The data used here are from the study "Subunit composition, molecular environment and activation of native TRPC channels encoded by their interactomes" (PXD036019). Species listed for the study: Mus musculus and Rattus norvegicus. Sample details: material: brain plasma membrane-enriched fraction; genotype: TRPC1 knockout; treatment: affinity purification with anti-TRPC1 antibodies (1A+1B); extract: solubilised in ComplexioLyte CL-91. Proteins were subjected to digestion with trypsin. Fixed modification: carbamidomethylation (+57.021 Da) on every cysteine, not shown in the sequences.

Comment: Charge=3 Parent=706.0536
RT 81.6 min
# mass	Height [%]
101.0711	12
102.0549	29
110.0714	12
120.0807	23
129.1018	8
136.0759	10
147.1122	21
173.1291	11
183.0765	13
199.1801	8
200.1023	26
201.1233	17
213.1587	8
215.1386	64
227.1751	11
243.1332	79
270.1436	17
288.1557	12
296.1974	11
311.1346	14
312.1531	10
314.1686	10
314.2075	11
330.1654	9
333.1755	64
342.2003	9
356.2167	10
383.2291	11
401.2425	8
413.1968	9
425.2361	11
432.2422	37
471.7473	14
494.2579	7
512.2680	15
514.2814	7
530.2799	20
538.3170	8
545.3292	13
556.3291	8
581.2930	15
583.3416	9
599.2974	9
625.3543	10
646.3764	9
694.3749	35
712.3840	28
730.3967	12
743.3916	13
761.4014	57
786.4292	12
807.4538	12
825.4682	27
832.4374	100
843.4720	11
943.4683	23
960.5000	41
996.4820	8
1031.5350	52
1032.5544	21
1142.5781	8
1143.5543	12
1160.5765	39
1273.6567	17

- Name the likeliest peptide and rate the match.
  LESTVLSILEAQAS(fo)TLVGEK
Est. probability: 85%
Alternatives: LESTVLSILEAQAST(fo)LVGEK, 5%

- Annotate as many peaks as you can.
    101.0711 imm. Q
  102.0549 imm. E
  129.1018 y1-18
  147.1122 y1
  173.1291 internal-TV-28
  199.1801 internal-IL-28
  200.1023 internal-AQ
  201.1233 internal-TV
  213.1587 internal-VL
  215.1386 a2
  227.1751 internal-IL
  243.1332 b2
  270.1436 internal-STV-18
  288.1557 internal-STV
  296.1974 internal-TVL-18
  312.1531 b3-18
  314.1686 internal-LEA
  314.2075 internal-TVL
  330.1654 b3
  333.1755 y3
  356.2167 internal-ILE
  401.2425 internal-STVL
  432.2422 y4
  471.7473 y9-18^2+
  512.2680 b5-18
  530.2799 b5
  545.3292 y5
  625.3543 b6-18
  646.3764 y6
  712.3840 b7-18
  730.3967 b7
  743.3916 y7-18
  761.4014 y7
  825.4682 b8-18
  832.4374 y8
  843.4720 b8
  943.4683 y9-17
  960.5000 y9
  1031.5350 y10
  1032.5544 y10 13C
  1143.5543 y11-17
  1160.5765 y11
  1273.6567 y12